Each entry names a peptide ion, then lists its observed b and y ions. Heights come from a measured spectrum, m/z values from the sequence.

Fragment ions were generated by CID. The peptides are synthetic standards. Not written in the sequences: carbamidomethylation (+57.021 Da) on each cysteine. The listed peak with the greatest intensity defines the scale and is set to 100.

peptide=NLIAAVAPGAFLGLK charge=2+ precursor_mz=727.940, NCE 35
228.1343	2 <b2>
260.1969	1 <y2>
317.2183	1 <y3>
341.2183	15 <b3>
353.2183	1 <y7^2>
401.7447	1 <y8^2>
412.2554	6 <b4>
430.3024	1 <y4>
437.2633	1 <y9^2>
483.2926	13 <b5>
522.3160	1 <y11^2>
557.8346	1 <y12^2>
577.3708	3 <y5>
582.3610	31 <b6>
614.3766	3 <y13^2>
648.4079	2 <y6>
653.3981	25 <b7>
670.9186	1 <y14^2>
705.4294	2 <y7>
750.4509	1 <b8>
802.4822	100 <y8>
807.4723	1 <b9>
873.5193	73 <y9>
878.5094	2 <b10>
972.5877	29 <y10>
1025.5779	1 <b11>
1043.6248	18 <y11>
1114.6619	32 <y12>
1138.6619	2 <b12>
1195.6833	1 <b13>
1227.7460	5 <y13>
1308.7675	3 <b14>

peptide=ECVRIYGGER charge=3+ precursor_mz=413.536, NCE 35
175.1190	10 <y1>
181.0951	2 <y3^2>
209.6059	9 <y4^2>
273.1287	2 <b4^2>
290.0805	2 <b2>
291.1375	16 <y5^2>
304.1616	4 <y2>
329.6707	1 <b5^2>
347.6796	4 <y6^2>
361.1830	18 <y3>
389.1489	10 <b3>
418.2045	100 <y4>
425.7301	47 <y7^2>
475.2643	22 <y8^2>
532.7451	1 <b9^2>
545.2501	1 <b4>
555.2797	2 <y9^2>
581.2678	38 <y5>
658.3341	1 <b5>
694.3519	2 <y6>
821.3975	1 <b6>

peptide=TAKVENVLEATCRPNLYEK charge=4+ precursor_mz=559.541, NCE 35
173.0921	1 <b2>
220.1130	1 <y3^2>
265.1526	1 <b5^2>
276.1554	1 <y2>
301.1870	2 <b3>
307.1714	1 <y7^3>
322.1741	2 <b6^2>
360.5149	1 <y8^3>
371.7083	14 <b7^2>
382.2029	1 <y6^2>
394.1975	2 <y9^3>
400.2554	1 <b4>
417.8765	1 <y10^3>
428.2504	15 <b8^2>
439.2187	1 <y3>
460.2534	3 <y7^2>
492.7717	15 <b9^2>
498.5854	24 <y12^3>
523.9399	3 <b14^3>
528.2902	9 <b10^2>
529.2980	4 <b5>
540.2687	14 <y8^2>
552.3028	1 <y4>
578.8140	1 <b11^2>
590.7926	15 <y9^2>
599.6490	1 <b16^3>
612.6367	1 <y15^3>
626.3112	34 <y10^2>
643.3409	9 <b6>
645.6595	2 <y16^3>
658.8294	2 <b12^2>
666.3457	2 <y5>
688.3578	5 <y17^3>
690.8325	100 <y11^2>
697.0176	2 <b18^3>
712.0369	1 <y18^3>
742.4094	28 <b7>
747.3745	47 <y12^2>
763.3985	1 <y6>
785.4063	1 <b14^2>
796.9087	2 <y13^2>
842.4278	1 <b15^2>
855.4935	3 <b8>
898.9698	1 <b16^2>
918.4515	1 <y15^2>
919.4996	1 <y7>
980.5015	1 <b17^2>
984.5360	1 <b9>
1045.0228	1 <b18^2>
1055.5731	1 <b10>
1067.5516	1 <y18^2>

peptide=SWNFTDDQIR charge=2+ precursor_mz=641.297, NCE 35
274.1186	40 <b2>
288.2030	7 <y2>
374.1852	1 <y6^2>
388.1616	12 <b3>
416.2616	10 <y3>
504.7409	11 <y8^2>
531.2885	15 <y4>
535.2300	30 <b4>
597.7805	4 <y9^2>
636.2776	1 <b5>
646.3155	6 <y5>
747.3632	83 <y6>
751.3046	6 <b6>
866.3315	4 <b7>
894.4316	55 <y7>
994.3901	4 <b8>
1008.4745	100 <y8>
1107.4741	21 <b9>
1194.5538	1 <y9>

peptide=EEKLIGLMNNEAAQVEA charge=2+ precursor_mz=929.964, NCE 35
318.1660	9 <y3>
387.1874	6 <b3>
446.2245	14 <y4>
500.2715	16 <b4>
517.2617	11 <y5>
571.7974	1 <b10^2>
588.2988	6 <y6>
613.3555	49 <b5>
636.3187	3 <b11^2>
670.3770	8 <b6>
707.3558	6 <b13^2>
717.3414	4 <y7>
771.3851	20 <b14^2>
783.4611	45 <b7>
800.9218	6 <y15^2>
820.9193	86 <b15^2>
831.3843	6 <y8>
865.4431	8 <y16^2>
885.4406	100 <b16^2>
914.5016	24 <b8>
945.4272	12 <y9>
1028.5444	22 <b9>
1076.4677	56 <y10>
1142.5874	16 <b10>
1189.5518	7 <y11>
1246.5732	81 <y12>
1271.6300	16 <b11>
1342.6671	19 <b12>
1359.6573	21 <y13>
1413.7042	27 <b13>
1472.7413	6 <y14>
1541.7628	21 <b14>
1600.8363	1 <y15>
1640.8312	6 <b15>

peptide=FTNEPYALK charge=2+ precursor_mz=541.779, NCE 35
249.1234	35 <b2>
260.1969	5 <y2>
296.1787	1 <y5^2>
331.2340	2 <y3>
363.1663	3 <b3>
417.7214	5 <y7^2>
468.2453	7 <y8^2>
492.2089	21 <b4>
494.2973	2 <y4>
589.2617	1 <b5>
591.3501	44 <y5>
720.3926	19 <y6>
752.3250	2 <b6>
823.3621	6 <b7>
834.4356	100 <y7>
935.4833	15 <y8>
936.4462	19 <b8>

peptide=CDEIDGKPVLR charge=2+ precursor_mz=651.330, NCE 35
276.0649	19 <b2>
288.2030	4 <y2>
335.2239	3 <y6^2>
387.2714	7 <y3>
392.7374	4 <y7^2>
405.1075	68 <b3>
409.6711	2 <b7^2>
449.2794	6 <y8^2>
458.1975	2 <b8^2>
484.3242	100 <y4>
513.8007	55 <y9^2>
518.1915	20 <b4>
564.2737	6 <b10^2>
571.3142	9 <y10^2>
612.4191	12 <y5>
633.2184	72 <b5>
669.4406	76 <y6>
690.2399	6 <b6>
784.4676	86 <y7>
818.3349	11 <b7>
897.5516	35 <y8>
915.3876	3 <b8>
1014.4561	2 <b9>
1026.5942	11 <y9>
1127.5402	13 <b10>
1141.6212	1 <y10>

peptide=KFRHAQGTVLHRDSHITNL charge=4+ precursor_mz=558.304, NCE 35
190.4484	1 <b4^3>
246.1448	12 <y2>
275.8208	1 <b7^3>
276.1707	1 <b2>
285.1690	2 <b4^2>
299.1714	1 <y5^2>
320.6875	2 <b5^2>
342.5262	1 <b9^3>
347.1925	12 <y3>
380.2209	1 <b10^3>
384.7168	4 <b6^2>
400.2009	1 <y7^2>
402.5510	1 <y10^3>
413.2275	1 <b7^2>
425.9072	1 <b11^3>
432.2718	3 <b3>
435.5739	1 <y11^3>
460.2766	4 <y4>
463.7514	3 <b8^2>
469.2564	1 <y12^3>
477.9409	4 <b12^3>
478.2514	4 <y8^2>
488.2635	12 <y13^3>
513.2856	4 <b9^2>
545.2938	13 <b14^3>
546.7809	12 <y9^2>
569.3307	7 <b4>
569.8276	7 <b10^2>
597.3355	1 <y5>
600.3151	3 <y16^3>
603.3229	1 <y10^2>
638.3571	3 <b11^2>
640.3678	1 <b5>
652.8571	8 <y11^2>
662.3574	20 <b17^3>
684.3675	3 <y6>
701.3716	100 <y18^3>
703.3810	2 <y12^2>
716.4077	1 <b12^2>
731.8917	10 <y13^2>
768.4264	1 <b6>
773.9211	5 <b13^2>
795.9210	2 <y14^2>
799.3945	1 <y7>
817.4371	1 <b14^2>
825.4478	1 <b7>
831.4395	1 <y15^2>
885.9666	25 <b15^2>
899.9690	1 <y16^2>
926.4955	1 <b8>
942.5086	1 <b16^2>
955.4955	1 <y8>
1025.5640	1 <b9>
1092.5544	1 <y9>
1138.6479	1 <b10>
1205.6385	1 <y10>
1275.7069	1 <b11>
1304.7069	1 <y11>

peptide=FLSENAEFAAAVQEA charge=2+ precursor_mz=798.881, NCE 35
261.1598	7 <b2>
347.1561	45 <y3>
348.1918	4 <b3>
446.2245	34 <y4>
477.2344	8 <b4>
517.2617	64 <y5>
588.2988	77 <y6>
591.2773	27 <b5>
659.3359	81 <y7>
662.3144	51 <b6>
806.4043	6 <y8>
935.4469	38 <y9>
938.4254	43 <b8>
1006.4840	27 <y10>
1009.4625	73 <b9>
1080.4996	100 <b10>
1120.5270	20 <y11>
1151.5367	77 <b11>
1249.5696	11 <y12>
1250.6052	87 <b12>
1336.6016	9 <y13>
1378.6637	40 <b13>

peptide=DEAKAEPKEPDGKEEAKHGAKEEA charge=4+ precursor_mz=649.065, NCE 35
219.0975	1 <y2>
238.6212	1 <y4^2>
245.0768	8 <b2>
258.1266	3 <b5^2>
274.1397	1 <y5^2>
290.4836	1 <b8^3>
290.4874	1 <y8^3>
302.6505	1 <y6^2>
314.1664	1 <y9^3>
316.1139	5 <b3>
333.4978	1 <b9^3>
348.1401	1 <y3>
357.1806	1 <y10^3>
371.1743	29 <b7^2>
371.1799	29 <y7^2>
400.1948	7 <y11^3>
404.1911	1 <b11^3>
423.1982	1 <b12^3>
435.2218	4 <b8^2>
435.2274	4 <y8^2>
444.2089	4 <b4>
461.9003	10 <y13^3>
470.7460	17 <y9^2>
476.2351	4 <y4>
499.7431	21 <b9^2>
500.2426	21 <y14^3>
508.9107	3 <b14^3>
515.2460	7 <b5>
532.5935	57 <y15^3>
535.2673	7 <y10^2>
547.2722	2 <y5>
548.2695	3 <b10^2>
575.6039	5 <b16^3>
575.6077	5 <y16^3>
604.2937	17 <y6>
605.7830	24 <b11^2>
618.3023	26 <b17^3>
618.3060	26 <y17^3>
634.2937	3 <b12^2>
644.2886	1 <b6>
663.8361	2 <y12^2>
663.9886	2 <b18^3>
692.3468	41 <y13^2>
693.6711	11 <y19^3>
698.3412	3 <b13^2>
706.6748	4 <b20^3>
741.3414	26 <b7>
741.3526	26 <y7>
749.3731	14 <b21^3>
749.8602	14 <y14^2>
760.0485	23 <y21^3>
792.3873	7 <b22^3>
798.3867	100 <y15^2>
827.3837	14 <b15^2>
835.4015	4 <b23^3>
862.9023	17 <b16^2>
862.9080	17 <y16^2>
869.4363	12 <b8>
869.4476	12 <y8>
926.9498	26 <b17^2>
926.9554	26 <y17^2>
940.4847	2 <y9>
975.4818	5 <y18^2>
998.4789	9 <b9>
1023.9900	1 <b19^2>
1069.5272	1 <y10>
1075.5216	1 <y20^2>
1095.5317	1 <b10>
1188.0773	1 <b22^2>
1198.5698	1 <y11>
1210.5586	4 <b11>
1383.6863	1 <y13>
1395.6750	1 <b13>
1653.7603	1 <b15>

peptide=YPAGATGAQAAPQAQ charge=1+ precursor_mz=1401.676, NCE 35
389.1819	1 <b4>
443.2249	10 <y4>
460.2191	1 <b5>
514.2620	4 <y5>
561.2667	2 <b6>
585.2991	1 <y6>
618.2882	2 <b7>
689.3253	4 <b8>
713.3577	5 <y7>
784.3948	1 <y8>
817.3839	13 <b9>
841.4163	3 <y9>
888.4210	18 <b10>
942.4639	15 <y10>
959.4581	100 <b11>
1013.5010	2 <y11>
1056.5109	2 <b12>
1070.5225	6 <y12>
1141.5596	5 <y13>
1184.5695	14 <b13>
1238.6124	12 <y14>
1255.6066	44 <b14>

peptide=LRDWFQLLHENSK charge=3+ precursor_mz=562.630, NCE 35
193.1133	1 <b3^2>
234.1448	4 <y2>
239.1188	1 <y4^2>
270.1924	6 <b2>
286.1530	2 <b4^2>
307.6483	36 <y5^2>
348.1878	17 <y3>
359.6872	12 <b5^2>
364.1903	22 <y6^2>
385.2194	14 <b3>
420.7323	14 <y7^2>
423.7165	14 <b6^2>
477.2303	43 <y4>
480.2585	27 <b7^2>
536.8005	18 <b8^2>
571.2987	12 <b4>
605.3300	24 <b9^2>
614.2892	100 <y5>
651.3355	11 <y10^2>
669.8513	17 <b10^2>
718.3671	33 <b5>
726.8727	14 <b11^2>
727.3734	78 <y6>
770.3888	34 <b12^2>
840.4574	29 <y7>
846.4257	36 <b6>
959.5098	36 <b7>
968.5160	4 <y8>
1072.5939	21 <b8>
1209.6527	1 <b9>

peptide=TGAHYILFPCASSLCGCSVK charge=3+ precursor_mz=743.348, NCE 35
230.1135	1 <b3>
246.1812	1 <y2>
247.1256	1 <y4^2>
275.6363	1 <y5^2>
322.1635	1 <b6^2>
333.2133	4 <y3>
355.6516	2 <y6^2>
367.1725	1 <b4>
412.1937	3 <y7^2>
452.2398	1 <b8^2>
455.7097	2 <y8^2>
493.2439	5 <y4>
500.7662	4 <b9^2>
530.2358	3 <b5>
534.7443	5 <y10^2>
550.2654	14 <y5>
580.7815	8 <b10^2>
614.7596	5 <y11^2>
616.3000	21 <b11^2>
643.3198	6 <b6>
659.8161	22 <b12^2>
663.2859	100 <y12^2>
703.3321	10 <b13^2>
710.2960	43 <y6>
736.8202	4 <y13^2>
756.4039	9 <b7>
759.8741	17 <b14^2>
793.3622	3 <y14^2>
823.3801	16 <y7>
839.8895	28 <b15^2>
849.9042	1 <y15^2>
868.4001	12 <b16^2>
903.4723	61 <b8>
910.4121	13 <y8>
931.4359	1 <y16^2>
948.4155	22 <b17^2>
991.9315	10 <b18^2>
997.4442	17 <y9>
999.9653	4 <y17^2>
1000.5251	2 <b9>
1035.4839	1 <y18^2>
1041.4657	31 <b19^2>
1068.4812	7 <y10>
1160.5558	3 <b10>
1228.5118	2 <y11>
1231.5929	3 <b11>
1318.6249	1 <b12>
1325.5647	2 <y12>
1405.6569	1 <b13>
1518.7410	1 <b14>
1678.7716	1 <b15>

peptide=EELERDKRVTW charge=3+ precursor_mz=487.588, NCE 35
205.0972	11 <y1>
259.0925	2 <b2>
306.1448	3 <y2>
329.1638	1 <b5^2>
345.2083	100 <y5^2>
372.1765	1 <b3>
386.6772	1 <b6^2>
402.7218	2 <y6^2>
405.2133	1 <y3>
501.2191	1 <b4>
545.2936	16 <y8^2>
561.3143	6 <y4>
578.3094	2 <b9^2>
601.8356	33 <y9^2>
628.8333	35 <b10^2>
657.3203	4 <b5>
666.3569	5 <y10^2>
689.4093	2 <y5>
772.3472	8 <b6>
804.4363	1 <y6>
900.4421	1 <b7>